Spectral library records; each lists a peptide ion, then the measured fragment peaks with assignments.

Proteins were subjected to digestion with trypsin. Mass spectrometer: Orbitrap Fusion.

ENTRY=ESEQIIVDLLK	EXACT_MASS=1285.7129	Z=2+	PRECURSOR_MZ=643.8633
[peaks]
pic 120.080 / 2500
pic 129.102 / 1446 (y1-18)
pic 136.075 / 1889
pic 147.112 / 1191 (y1)
pic 157.133 / 750
pic 171.076 / 788
pic 173.451 / 1509
pic 189.086 / 659 (a2)
pic 199.071 / 1582 (b2-18)
pic 217.082 / 1082 (b2)
pic 240.097 / 1601 (EQ-18 internal)
pic 249.159 / 1208
pic 258.108 / 1537 (EQ internal)
pic 260.196 / 1095 (y2)
pic 277.155 / 801
pic 310.103 / 1186
pic 328.114 / 2250 (b3-18)
pic 328.187 / 1126 (IVD internal)
pic 345.141 / 1755 (SEQ internal)
pic 373.282 / 911 (y3)
pic 438.163 / 1092
pic 441.272 / 1542 (IIVD internal)
pic 456.173 / 3281 (b4-18)
pic 462.300 / 878 (y8-18^2)
pic 474.184 / 840 (b4)
pic 488.308 / 3061 (y4)
pic 554.355 / 920
pic 569.257 / 1683 (b5-18)
pic 587.376 / 5297 (y5)
pic 700.461 / 9999 (y6)
pic 781.347 / 707
pic 813.545 / 5351 (y7)
pic 842.438 / 933
pic 856.425 / 1030
pic 880.410 / 657
pic 892.975 / 809
pic 924.577 / 1114 (y8-17)
pic 941.602 / 1627 (y8)
pic 1009.454 / 1070
pic 1070.641 / 679 (y9)
END
Confidence in the match: 0.99

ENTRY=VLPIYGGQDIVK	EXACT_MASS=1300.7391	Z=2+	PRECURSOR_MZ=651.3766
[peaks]
pic 120.080 / 538
pic 129.102 / 1387 (y1-18)
pic 130.086 / 379 (y1-17)
pic 136.075 / 1010 (imm(Y))
pic 144.101 / 318
pic 147.112 / 851 (y1)
pic 159.091 / 693
pic 183.076 / 250
pic 183.149 / 5995 (LP-28 internal)
pic 185.164 / 2280 (a2)
pic 201.123 / 755 (DI-28 internal)
pic 211.144 / 3698 (LP internal)
pic 213.159 / 1099 (b2)
pic 229.118 / 282 (DI internal)
pic 246.180 / 400 (y2)
pic 310.212 / 369 (b3)
pic 359.265 / 250 (y3)
pic 374.207 / 745 (PIY internal)
pic 545.300 / 8632 (y10^2)
pic 601.840 / 257 (y11^2)
pic 602.341 / 846
pic 633.351 / 438
pic 659.371 / 606 (y6)
pic 665.324 / 888
pic 693.374 / 321
pic 716.392 / 3288 (y7)
pic 724.378 / 249
pic 724.874 / 327
pic 731.334 / 436
pic 733.351 / 253
pic 754.877 / 261
pic 778.405 / 841
pic 844.412 / 384
pic 849.926 / 273
pic 879.453 / 9999 (y8)
pic 943.485 / 446 (b9)
pic 960.960 / 353
pic 992.538 / 1260 (y9)
pic 1089.588 / 2815 (y10)
pic 1106.654 / 308
END
Confidence in the match: 0.99

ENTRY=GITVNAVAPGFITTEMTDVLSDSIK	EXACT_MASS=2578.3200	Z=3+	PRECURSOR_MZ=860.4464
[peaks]
pic 173.450 / 9999
pic 173.461 / 1398
pic 254.149 / 1531 (b3-18)
pic 272.161 / 1359 (b3)
pic 285.156 / 1572 (VNA internal)
pic 302.148 / 1120 (PGF internal)
pic 347.229 / 1163 (y3)
pic 353.220 / 1232 (b4-18)
pic 373.185 / 1448 (APGF internal)
pic 462.260 / 1106 (y4)
pic 549.287 / 4367 (y5)
pic 595.325 / 1077
pic 638.362 / 1236
pic 655.377 / 1181 (b7)
pic 662.370 / 2617 (y6)
pic 726.410 / 1233 (b8)
pic 761.441 / 1732 (y7)
pic 797.386 / 1435
pic 817.429 / 1590
pic 824.384 / 1583
pic 829.395 / 1112
pic 833.911 / 2993
pic 834.163 / 1294
pic 835.766 / 1214
pic 875.388 / 1193
pic 876.469 / 3152 (y8)
pic 915.472 / 1767
pic 918.955 / 1339 (y17-17^2)
pic 919.468 / 1218
pic 927.466 / 2632 (y17^2)
pic 962.989 / 1203 (y18^2)
pic 977.507 / 5141 (y9)
pic 1028.554 / 1261
pic 1048.504 / 1301
pic 1108.555 / 4826 (y10)
pic 1109.542 / 1952
pic 1149.829 / 1195
pic 1238.585 / 1581
pic 1394.174 / 1210
pic 1439.675 / 1971 (y13)
END
Confidence in the match: 0.99

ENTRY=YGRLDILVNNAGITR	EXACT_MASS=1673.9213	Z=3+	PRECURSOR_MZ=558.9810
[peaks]
pic 141.065 / 491
pic 173.417 / 1124
pic 173.428 / 2600
pic 173.456 / 1269
pic 175.118 / 787 (y1)
pic 187.071 / 624
pic 214.119 / 519 (VN internal)
pic 229.092 / 520 (NN internal)
pic 276.166 / 968 (y2)
pic 345.700 / 937
pic 389.251 / 685 (y3)
pic 402.242 / 2824
pic 416.240 / 710 (b7^2)
pic 446.272 / 6469 (y4)
pic 517.308 / 3142 (y5)
pic 579.814 / 705 (b10^2)
pic 605.304 / 3366 (b5)
pic 614.325 / 693 (y6-17)
pic 615.334 / 934 (b11^2)
pic 631.352 / 3318 (y6)
pic 644.397 / 1155
pic 668.407 / 746
pic 673.331 / 485
pic 711.345 / 648
pic 718.388 / 6489 (b6)
pic 728.369 / 3025 (y7-17)
pic 745.395 / 7319 (y7)
pic 756.361 / 797
pic 803.478 / 883 (a7)
pic 810.413 / 682
pic 817.451 / 604
pic 827.439 / 1743 (y8-17)
pic 831.471 / 9999 (b7)
pic 844.459 / 1911 (y8)
pic 855.431 / 686
pic 902.535 / 809
pic 929.528 / 939
pic 930.538 / 3264 (b8)
pic 1003.472 / 825
pic 1044.579 / 1108 (b9)
END
Confidence in the match: 0.99